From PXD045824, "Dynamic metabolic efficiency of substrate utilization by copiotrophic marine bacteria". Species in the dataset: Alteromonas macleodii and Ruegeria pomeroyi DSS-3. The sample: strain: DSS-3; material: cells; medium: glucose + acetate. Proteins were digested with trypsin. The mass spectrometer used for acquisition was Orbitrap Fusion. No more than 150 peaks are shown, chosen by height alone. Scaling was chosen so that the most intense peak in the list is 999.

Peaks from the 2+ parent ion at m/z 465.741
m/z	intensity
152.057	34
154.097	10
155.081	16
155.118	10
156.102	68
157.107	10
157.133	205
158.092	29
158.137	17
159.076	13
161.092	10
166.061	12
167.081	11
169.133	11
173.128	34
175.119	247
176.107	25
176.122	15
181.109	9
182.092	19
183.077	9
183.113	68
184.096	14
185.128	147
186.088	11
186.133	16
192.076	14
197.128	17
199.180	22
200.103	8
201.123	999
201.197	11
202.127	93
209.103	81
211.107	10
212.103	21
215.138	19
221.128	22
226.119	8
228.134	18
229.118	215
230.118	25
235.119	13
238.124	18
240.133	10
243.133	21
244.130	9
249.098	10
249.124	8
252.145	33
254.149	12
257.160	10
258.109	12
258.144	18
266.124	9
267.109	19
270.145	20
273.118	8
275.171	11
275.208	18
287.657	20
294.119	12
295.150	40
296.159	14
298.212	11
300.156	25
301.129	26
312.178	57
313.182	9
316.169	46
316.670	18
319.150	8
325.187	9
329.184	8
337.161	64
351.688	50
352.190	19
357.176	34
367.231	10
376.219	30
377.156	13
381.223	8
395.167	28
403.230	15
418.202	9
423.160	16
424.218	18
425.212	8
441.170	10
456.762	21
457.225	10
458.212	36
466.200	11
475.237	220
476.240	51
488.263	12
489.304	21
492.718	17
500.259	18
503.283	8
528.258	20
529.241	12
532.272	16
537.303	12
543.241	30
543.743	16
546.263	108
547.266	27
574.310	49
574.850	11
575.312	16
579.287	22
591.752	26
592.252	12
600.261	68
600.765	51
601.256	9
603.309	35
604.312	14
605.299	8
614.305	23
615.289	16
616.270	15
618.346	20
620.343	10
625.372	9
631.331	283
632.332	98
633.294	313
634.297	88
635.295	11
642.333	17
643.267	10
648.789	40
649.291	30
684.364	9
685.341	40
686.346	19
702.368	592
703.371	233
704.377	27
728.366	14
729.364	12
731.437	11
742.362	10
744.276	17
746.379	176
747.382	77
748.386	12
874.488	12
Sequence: DIAGVYHR, near certain, 99%
Calculated monoisotopic mass: 929.4719 Da | Bonds covered: 6 of 7 | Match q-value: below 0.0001 | Source protein: Histidine--tRNA ligase (hisS, Q5LVN3) | Location: 35-42 | Protein's organism: Ruegeria pomeroyi | Neutral mass: 929.467 Da | Residues whose order the peaks leave open: D1-I2
Marked peaks:
157.107: y1-H2O+
158.092: y1-NH3+
175.119: y1+
176.122: y1+ M+1
201.123: a2+
202.127: a2+ M+1
211.107: b2-H2O+
228.134: int AGV
229.118: b2+
287.657: y4++
295.150: y2-NH3+
300.156: b3+
301.129: int YH
312.178: y2+
313.182: y2+ M+1
316.169: y5++
316.670: y5++ M+1
329.184: a4+
351.688: y6++
352.190: y6++ M+1
357.176: b4+
457.225: parent-NH3++
458.212: y3-NH3+
475.237: y3+
476.240: y3+ M+1
574.310: y4+
575.312: y4+ M+1
614.305: y5-NH3+
631.331: y5+
632.332: y5+ M+1
685.341: y6-NH3+
686.346: y6-NH3+ M+1
702.368: y6+
703.371: y6+ M+1
704.377: y6+ M+2
Likely also present: ALLSAGQDR (2+, m/z 465.75): b2+ 185.128, b3+ 298.212, y3+ 418.202, y5+ 546.263, y6+ 633.294, y7+ 746.379